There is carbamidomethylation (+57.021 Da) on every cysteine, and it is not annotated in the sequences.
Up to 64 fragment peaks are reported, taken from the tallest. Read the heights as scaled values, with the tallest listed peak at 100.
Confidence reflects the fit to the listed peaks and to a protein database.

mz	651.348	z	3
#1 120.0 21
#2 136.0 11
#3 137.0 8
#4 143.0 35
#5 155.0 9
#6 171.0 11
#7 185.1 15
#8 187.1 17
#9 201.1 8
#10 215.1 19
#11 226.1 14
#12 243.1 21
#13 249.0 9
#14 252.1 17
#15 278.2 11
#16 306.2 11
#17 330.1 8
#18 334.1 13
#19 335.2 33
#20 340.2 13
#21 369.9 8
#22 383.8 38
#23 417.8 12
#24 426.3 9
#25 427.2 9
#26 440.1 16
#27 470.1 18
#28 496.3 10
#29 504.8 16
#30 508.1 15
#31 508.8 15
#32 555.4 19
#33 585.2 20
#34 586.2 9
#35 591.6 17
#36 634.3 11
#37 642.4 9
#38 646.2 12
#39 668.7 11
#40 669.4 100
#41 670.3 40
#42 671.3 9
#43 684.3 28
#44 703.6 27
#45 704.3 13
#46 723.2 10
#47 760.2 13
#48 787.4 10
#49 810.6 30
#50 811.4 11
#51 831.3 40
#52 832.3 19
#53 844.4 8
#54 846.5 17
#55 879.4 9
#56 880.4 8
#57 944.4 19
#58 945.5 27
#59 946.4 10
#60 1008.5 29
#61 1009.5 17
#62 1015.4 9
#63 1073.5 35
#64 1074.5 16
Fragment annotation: 120.0: F immonium, 155.0: y1, 226.1: y2, 278.2: b4^2, 335.2: b5^2, 383.8: b6^2, 427.2: b3, 470.1: y4, 504.8: b8^2, 555.4: b4, 585.2: y5, 586.2: y5 13C, 642.4: y11^2, 669.4: b5, 670.3: b5 13C, 684.3: y6, 831.3: y7, 832.3: y7 13C, 944.4: y8, 1008.5: b8, 1009.5: b8 13C, 1073.5: y9, 1074.5: y9 13C
First choice: R[Label:13C(6)15N(4)]FLQNPLEIFVDDEAK[Label:13C(6)15N(2)] - very high
PTMs: a heavy SILAC label on R1 and a heavy SILAC label on K16
Formula: C76[13C]12H136N16[15N]6O27
Monoisotopic mass: 1951.0170 Da
Matched intensity: 50%
Bonds covered: 12 of 15
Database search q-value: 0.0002
Species: Saccharomyces cerevisiae
Order taken from the database: R1-L3, D13-E14

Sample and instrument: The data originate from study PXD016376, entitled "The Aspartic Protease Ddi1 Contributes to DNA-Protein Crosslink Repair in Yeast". Sample origin: Saccharomyces cerevisiae. Digestion: trypsin. The instrument in this experiment was Orbitrap Fusion; ions were fragmented by HCD. The fragment scans are low resolution (about ±0.5 m/z).